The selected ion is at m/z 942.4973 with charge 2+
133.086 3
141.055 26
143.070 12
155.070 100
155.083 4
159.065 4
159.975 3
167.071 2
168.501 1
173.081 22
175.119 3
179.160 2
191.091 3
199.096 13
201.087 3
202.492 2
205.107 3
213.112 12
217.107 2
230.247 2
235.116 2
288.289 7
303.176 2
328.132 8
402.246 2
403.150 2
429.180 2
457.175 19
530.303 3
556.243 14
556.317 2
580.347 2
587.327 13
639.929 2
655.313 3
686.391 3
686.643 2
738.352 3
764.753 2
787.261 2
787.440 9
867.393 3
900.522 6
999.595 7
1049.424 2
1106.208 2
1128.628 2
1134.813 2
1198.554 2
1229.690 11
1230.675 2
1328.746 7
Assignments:
175.119	y1
303.176	y2
328.132	b3
402.246	y3
429.180	a4
457.175	b4
530.303	y4
556.243	b5
556.317	y10-NH3²⁺
587.327	y5
655.313	b6
686.391	y6
738.352	b7-H2O
787.440	y7
867.393	b8-H2O
900.522	y8
999.595	y9
1128.628	y10
1229.690	y11
1328.746	y12
Call: C[+39.9949]LAEVVTEVLTVGQVQR
P(correct): 70%

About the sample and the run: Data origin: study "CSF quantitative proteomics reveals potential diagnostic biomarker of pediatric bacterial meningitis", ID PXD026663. Organism of origin: Homo sapiens. Sample conditions: material: cerebrospinal fluid. The sample was digested using trypsin. Spectra from Q Exactive. Fragments with a clear isotope pattern were recalculated as singly charged ions.